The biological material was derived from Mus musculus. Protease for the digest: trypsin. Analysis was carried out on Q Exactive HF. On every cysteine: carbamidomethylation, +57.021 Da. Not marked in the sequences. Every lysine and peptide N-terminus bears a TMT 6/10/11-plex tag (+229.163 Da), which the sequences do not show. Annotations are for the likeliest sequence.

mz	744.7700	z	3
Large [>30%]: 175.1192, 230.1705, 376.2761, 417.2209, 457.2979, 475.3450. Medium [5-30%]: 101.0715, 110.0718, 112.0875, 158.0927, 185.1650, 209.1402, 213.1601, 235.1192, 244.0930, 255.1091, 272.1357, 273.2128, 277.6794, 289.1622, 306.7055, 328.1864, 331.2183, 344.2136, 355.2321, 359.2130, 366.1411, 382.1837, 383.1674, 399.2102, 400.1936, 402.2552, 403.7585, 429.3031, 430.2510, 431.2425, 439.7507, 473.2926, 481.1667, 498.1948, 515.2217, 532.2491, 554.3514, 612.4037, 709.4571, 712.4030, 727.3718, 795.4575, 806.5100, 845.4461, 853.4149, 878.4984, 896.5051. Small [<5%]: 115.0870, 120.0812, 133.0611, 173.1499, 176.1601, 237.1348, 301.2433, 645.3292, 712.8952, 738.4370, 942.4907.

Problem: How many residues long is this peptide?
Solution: The peptide has 18 residues.

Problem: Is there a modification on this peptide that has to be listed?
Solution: No, none.

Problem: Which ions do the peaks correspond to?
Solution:
230.17	whole tag
376.28	y1
457.30	b2
475.35	y2
612.40	y3
306.71	y3 2+
110.07	immonium H
344.21	b1
709.46	y4
806.51	y5
403.76	y5 2+
355.23	y4 2+
896.51	b7
429.30	a2
878.50	b7-H2O
554.35	b3
795.46	b6
431.24	internal PPHV
738.44	b5

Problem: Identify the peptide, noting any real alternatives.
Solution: NLPPSGTVSSSGIPPHVK
Match confidence: high, 99%

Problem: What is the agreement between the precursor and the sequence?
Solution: Error in ppm: +9.0 (calculated m/z 744.7633).

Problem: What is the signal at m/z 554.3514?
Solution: That's b3 at m/z 554.3514, in other words the first 3 residues (NLP), charge 1+.

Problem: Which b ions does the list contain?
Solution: b1, b2, b3, b5, b6 and b7.

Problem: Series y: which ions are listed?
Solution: y1, y2, y3, y4 and y5.